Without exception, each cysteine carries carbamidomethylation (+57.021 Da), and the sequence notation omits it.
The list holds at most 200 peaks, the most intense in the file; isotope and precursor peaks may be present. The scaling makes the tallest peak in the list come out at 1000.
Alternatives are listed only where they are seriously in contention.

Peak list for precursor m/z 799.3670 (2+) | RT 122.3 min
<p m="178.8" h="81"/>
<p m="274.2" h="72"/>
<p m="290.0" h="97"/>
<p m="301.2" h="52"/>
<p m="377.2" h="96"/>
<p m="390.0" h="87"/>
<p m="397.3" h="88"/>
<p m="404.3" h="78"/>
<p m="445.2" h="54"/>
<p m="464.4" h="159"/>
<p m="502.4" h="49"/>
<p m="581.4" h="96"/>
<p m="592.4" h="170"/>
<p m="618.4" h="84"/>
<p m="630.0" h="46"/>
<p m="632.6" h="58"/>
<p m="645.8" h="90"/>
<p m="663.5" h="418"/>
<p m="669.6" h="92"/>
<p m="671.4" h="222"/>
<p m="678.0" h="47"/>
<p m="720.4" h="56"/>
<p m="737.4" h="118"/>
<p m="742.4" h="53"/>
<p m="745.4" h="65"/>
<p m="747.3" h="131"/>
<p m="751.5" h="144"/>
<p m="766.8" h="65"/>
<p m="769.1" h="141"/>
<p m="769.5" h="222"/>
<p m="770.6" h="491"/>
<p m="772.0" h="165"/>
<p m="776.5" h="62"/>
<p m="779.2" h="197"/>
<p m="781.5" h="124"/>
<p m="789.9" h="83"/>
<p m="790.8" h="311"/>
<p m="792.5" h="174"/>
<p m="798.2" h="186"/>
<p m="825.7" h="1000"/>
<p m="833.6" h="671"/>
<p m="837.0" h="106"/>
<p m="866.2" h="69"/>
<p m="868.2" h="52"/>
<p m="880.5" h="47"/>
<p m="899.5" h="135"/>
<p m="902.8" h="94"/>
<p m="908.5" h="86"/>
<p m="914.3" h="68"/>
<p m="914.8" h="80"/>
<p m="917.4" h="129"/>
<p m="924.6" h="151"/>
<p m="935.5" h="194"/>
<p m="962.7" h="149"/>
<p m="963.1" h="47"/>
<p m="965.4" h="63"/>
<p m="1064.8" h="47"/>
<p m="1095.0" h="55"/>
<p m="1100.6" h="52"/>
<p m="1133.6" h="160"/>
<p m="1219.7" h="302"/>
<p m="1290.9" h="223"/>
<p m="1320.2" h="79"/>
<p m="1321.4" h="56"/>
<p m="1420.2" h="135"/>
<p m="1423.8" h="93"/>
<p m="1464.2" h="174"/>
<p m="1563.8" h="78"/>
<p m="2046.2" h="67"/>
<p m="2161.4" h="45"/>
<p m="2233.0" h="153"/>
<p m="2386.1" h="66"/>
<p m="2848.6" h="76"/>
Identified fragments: 833.6 y8+, 663.5 y6+, 790.8 precursor-H2O++, 1219.7 y12+, 1290.9 y13+, 935.5 b9+, 592.4 y5+, 464.4 y4+, 962.7 y9+, 747.3 b7-H2O+, 917.4 b9-H2O+, 737.4 a7+, 290.0 b2-H2O+, 377.2 y3+, 1423.8 b14+, 618.4 b6-H2O+, 776.5 y7+
Putative IDs: {"FCASGLEGIAQSAMR": "confident, 99%"}
Mods: only the fixed ones | Elemental formula: C66H108N20O22S2 | Protein match: 3-ketoacyl-CoA thiolase (Beta-ketothiolase) (Acetyl-CoA acyltransferase) (fadA, A0A975B5N8) | Residues: 90-104 | Species: Desulfonema limicola | Residues whose order the peaks leave open: F1-C2, S4-L6, A13-M14

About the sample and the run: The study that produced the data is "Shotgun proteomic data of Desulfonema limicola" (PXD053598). Derived from Desulfonema limicola str. Jadebusen. Proteogenomic study of substrate-dependent catabolic and regulatory networks in the sulfate-reducing family Desulfobacteraceae. This dataset covers shotgun proteomes (soluble fraction) of Desulfonema limicola grown anaerobically with different organic substrates, here butyrate and a fatty acid mix, in biological replicates. Experimental condition: strain: Jadebusen; material: cells; extract: whole-cell urea/thiourea lysate, tryptic in-solution digest (shotgun). Protease for the digest: trypsin. The peptides were measured on Bruker Daltonics amaZon series. The fragment scans are low resolution (about ±0.5 m/z).